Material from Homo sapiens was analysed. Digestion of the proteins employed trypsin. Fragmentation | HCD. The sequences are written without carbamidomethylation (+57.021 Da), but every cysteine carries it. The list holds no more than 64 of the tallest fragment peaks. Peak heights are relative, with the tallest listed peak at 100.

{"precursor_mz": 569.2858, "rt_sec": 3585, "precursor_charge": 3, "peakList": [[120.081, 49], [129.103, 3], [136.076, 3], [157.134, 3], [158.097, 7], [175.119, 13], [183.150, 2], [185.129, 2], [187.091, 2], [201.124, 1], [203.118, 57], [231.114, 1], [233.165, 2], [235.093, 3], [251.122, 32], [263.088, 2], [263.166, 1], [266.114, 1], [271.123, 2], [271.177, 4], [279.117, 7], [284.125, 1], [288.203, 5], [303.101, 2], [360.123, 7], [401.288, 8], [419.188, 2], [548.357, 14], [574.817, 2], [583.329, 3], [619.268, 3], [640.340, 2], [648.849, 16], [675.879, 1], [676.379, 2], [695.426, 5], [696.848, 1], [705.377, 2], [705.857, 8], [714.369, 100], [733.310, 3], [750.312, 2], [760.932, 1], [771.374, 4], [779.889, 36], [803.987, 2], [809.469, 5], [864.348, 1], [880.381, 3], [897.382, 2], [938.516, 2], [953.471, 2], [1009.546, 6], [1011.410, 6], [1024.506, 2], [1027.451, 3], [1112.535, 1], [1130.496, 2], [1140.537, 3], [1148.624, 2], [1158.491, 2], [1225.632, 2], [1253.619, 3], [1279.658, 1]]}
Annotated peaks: 175.119 [y1+], 288.203 [y2+], 401.288 [y3+], 548.357 [y4+], 695.426 [y5+], 809.469 [y6+], 938.516 [y7+], 1009.546 [y8+], 583.329 [y9++], 648.849 [y10++], 714.369 [y11++], 779.889 [y12++], 279.117 [b2+], 897.382 [b7+], 1158.491 [b9+], 271.177 [y2-NH3+], 1148.624 [y9-NH3+], 574.817 [y9-NH3++], 1279.658 [y10-NH3+], 640.340 [y10-NH3++], 705.857 [y11-NH3++], 771.374 [y12-NH3++], 251.122 [a2+], 1130.496 [a9+], 235.093 [int MM-CO], 263.088 [int MM], 419.188 [int MMR], 120.081 [F immonium]
ID: FMMMRAENFFILR
Confidence: high
Mods: none
Elemental formula: C78H120N20O17S3
Calculated mass: 1704.8302 Da
Precursor mass error: +3.1 ppm
Share of listed intensity explained: 70%
Source protein: Actin-related protein 2/3 complex subunit 4 (ARPC4, P59998)
Neutral mass: 1704.836 Da
Order not shown by the fragments: none